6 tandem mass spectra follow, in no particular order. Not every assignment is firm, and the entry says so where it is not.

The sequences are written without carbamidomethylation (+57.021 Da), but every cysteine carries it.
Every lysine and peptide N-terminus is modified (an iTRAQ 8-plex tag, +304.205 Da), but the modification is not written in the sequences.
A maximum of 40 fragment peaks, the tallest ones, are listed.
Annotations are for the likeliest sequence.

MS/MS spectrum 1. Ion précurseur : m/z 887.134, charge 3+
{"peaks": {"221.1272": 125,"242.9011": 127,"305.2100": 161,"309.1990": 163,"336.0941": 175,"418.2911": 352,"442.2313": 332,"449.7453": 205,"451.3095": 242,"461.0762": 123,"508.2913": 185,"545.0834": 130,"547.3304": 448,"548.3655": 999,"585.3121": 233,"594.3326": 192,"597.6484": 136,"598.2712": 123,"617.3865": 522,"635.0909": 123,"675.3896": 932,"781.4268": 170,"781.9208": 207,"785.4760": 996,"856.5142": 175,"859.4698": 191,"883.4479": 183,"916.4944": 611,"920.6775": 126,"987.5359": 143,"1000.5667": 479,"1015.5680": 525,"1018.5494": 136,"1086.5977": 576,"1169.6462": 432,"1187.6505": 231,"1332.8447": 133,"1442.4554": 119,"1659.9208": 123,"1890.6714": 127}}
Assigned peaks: none made
First choice: no reliable match

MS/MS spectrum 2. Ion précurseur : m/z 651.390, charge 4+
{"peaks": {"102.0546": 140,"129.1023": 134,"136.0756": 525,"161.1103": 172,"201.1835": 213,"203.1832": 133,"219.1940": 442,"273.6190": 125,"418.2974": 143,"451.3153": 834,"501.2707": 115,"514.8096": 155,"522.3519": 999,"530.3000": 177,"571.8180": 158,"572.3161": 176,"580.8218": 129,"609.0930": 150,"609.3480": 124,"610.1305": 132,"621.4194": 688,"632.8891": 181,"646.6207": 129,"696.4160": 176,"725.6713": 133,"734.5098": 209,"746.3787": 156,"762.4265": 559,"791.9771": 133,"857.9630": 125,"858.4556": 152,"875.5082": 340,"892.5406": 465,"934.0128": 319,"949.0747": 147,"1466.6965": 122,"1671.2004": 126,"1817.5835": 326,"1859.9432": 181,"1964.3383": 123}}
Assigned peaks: none made
First choice: unassigned

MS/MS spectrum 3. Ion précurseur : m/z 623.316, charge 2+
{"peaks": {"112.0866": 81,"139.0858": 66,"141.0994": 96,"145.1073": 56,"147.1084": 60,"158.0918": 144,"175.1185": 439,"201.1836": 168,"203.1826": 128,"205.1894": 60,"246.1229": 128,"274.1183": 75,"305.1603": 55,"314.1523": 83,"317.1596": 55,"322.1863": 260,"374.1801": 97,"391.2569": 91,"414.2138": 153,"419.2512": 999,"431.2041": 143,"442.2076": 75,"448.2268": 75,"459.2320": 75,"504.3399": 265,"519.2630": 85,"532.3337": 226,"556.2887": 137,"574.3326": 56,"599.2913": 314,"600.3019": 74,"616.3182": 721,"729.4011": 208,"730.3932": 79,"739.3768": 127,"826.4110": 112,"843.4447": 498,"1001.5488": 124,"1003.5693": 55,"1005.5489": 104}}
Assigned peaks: none made
First choice: none found

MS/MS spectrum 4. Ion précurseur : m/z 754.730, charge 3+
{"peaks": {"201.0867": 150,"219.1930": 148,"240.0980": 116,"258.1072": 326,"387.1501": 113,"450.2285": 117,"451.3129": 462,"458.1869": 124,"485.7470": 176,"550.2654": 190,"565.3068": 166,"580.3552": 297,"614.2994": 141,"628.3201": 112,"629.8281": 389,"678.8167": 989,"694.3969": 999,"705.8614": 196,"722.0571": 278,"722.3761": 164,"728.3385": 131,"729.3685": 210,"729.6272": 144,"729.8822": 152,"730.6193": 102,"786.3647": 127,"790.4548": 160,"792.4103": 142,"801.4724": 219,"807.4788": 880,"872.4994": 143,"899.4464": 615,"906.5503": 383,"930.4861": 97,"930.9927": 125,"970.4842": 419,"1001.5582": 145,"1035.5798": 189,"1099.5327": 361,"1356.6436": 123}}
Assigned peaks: none made
First choice: unknown

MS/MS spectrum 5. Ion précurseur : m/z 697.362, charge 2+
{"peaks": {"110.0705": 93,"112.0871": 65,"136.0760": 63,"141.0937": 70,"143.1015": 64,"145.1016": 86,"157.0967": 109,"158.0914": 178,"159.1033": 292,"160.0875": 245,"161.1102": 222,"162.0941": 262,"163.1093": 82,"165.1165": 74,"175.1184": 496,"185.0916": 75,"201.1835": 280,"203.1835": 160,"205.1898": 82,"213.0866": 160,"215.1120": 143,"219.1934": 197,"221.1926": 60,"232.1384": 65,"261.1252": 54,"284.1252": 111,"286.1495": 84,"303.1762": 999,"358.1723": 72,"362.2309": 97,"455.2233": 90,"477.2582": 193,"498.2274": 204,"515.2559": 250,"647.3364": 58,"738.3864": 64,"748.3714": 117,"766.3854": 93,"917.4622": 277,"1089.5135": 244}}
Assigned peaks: 175.12 is y1 +R, 232.14 is y2 +G, 303.18 is y3 +A, 515.26 is y5 +PD, 917.46 is y9, 362.23 is b1 +G, 477.26 is b2 +D, 766.39 is b5 +TST, 158.09 is y1-NH3, 215.11 is y2-NH3, 286.15 is y3-NH3, 498.23 is y5-NH3, 748.37 is b5-H2O, 738.39 is a5, 185.09 is int. PD-CO, 213.09 is int. PD, 284.13 is int. PDA, 112.09 is imm(R-NH3)
First choice: GDTSTIPDAGR
Probability: 99%
Formula: C50[13C]7H96N17[15N]O22
Monoisotopic mass: 1392.7152 Da
Explained intensity: 55%

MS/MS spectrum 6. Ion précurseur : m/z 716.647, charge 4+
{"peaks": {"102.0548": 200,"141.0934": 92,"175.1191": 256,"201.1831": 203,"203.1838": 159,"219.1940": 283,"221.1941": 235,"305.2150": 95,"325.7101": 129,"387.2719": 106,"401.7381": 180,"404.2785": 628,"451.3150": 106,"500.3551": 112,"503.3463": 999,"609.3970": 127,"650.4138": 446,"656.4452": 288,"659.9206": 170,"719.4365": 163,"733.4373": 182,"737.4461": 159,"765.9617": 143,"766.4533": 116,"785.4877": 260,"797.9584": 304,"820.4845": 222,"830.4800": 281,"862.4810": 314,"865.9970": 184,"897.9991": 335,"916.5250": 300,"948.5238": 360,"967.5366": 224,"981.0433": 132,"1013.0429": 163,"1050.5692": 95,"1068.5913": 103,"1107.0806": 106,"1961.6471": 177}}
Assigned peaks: 175.12 is y1 +R, 387.27 is y3 +LV, 500.36 is y4 +I, 656.45 is y6 +GV, 785.49 is y7 +E, 609.40 is y8^2+ +K, 659.92 is y9^2+ +T, 733.44 is y10^2+ +M[Oxidation], 797.96 is y11^2+ +E, 862.48 is y12^2+ +E, 898.00 is y13^2+ +A, 948.52 is y14^2+ +T, 1013.04 is y15^2+ +E, 1107.08 is y17^2+ +ST, 404.28 is b1 +V, 503.35 is b2 +V, 650.41 is b3 +F, 737.45 is b4 +S, 967.54 is b6 +TE, 1068.59 is b7 +T, 765.96 is y11-CH4SO^2+, 830.48 is y12-CH4SO^2+, 866.00 is y13-CH4SO^2+, 916.53 is y14-CH4SO^2+, 981.04 is y15-CH4SO^2+, 719.44 is b4-H2O, 820.48 is b5-H2O, 1050.57 is b7-H2O, 102.05 is imm(E), 305.22 is cleaved tag, 766.45 is y11-CH4SO^2+ isotope
First choice: VVFSTETAEEM[Oxidation]TKEGVILVR via the M+1 peak
Probability: 99%
Formula: C112[13C]14H212N30[15N]2O40S
Monoisotopic mass: 2861.5670 Da
Explained intensity: 83%

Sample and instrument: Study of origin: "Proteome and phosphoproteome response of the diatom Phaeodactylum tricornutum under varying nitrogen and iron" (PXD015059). This sample is of Phaeodactylum tricornutum origin. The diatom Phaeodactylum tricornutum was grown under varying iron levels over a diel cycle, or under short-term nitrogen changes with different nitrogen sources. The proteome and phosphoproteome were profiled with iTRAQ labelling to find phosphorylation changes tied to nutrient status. The mass spectrometer used for acquisition was LTQ Orbitrap Velos.